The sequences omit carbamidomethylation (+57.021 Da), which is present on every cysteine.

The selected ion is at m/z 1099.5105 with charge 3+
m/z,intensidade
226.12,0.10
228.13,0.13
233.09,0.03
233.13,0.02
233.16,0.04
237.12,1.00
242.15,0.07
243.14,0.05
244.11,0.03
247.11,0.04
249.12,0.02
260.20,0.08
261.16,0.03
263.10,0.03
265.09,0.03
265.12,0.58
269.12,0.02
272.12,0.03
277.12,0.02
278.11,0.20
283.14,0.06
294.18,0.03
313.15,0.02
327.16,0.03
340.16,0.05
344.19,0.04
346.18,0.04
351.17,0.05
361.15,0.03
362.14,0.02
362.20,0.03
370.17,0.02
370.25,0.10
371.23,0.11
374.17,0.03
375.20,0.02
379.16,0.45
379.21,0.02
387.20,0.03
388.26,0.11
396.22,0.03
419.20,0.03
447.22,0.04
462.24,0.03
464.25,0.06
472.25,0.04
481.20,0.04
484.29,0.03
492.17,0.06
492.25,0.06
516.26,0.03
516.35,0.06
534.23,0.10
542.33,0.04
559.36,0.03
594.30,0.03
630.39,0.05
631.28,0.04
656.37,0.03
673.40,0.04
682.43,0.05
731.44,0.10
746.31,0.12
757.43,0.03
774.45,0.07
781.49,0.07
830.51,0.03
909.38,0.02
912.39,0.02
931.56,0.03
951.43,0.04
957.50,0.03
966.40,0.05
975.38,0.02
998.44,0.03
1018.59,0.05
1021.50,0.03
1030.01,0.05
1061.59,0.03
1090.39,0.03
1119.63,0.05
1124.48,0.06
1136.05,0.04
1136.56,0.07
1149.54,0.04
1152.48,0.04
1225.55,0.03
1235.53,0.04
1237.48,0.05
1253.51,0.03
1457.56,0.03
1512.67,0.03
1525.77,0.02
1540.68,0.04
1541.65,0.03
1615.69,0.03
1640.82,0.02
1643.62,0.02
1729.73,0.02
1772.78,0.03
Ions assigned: -
Match: no reliable match

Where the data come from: Digestion: trypsin. Fragmentation method: HCD.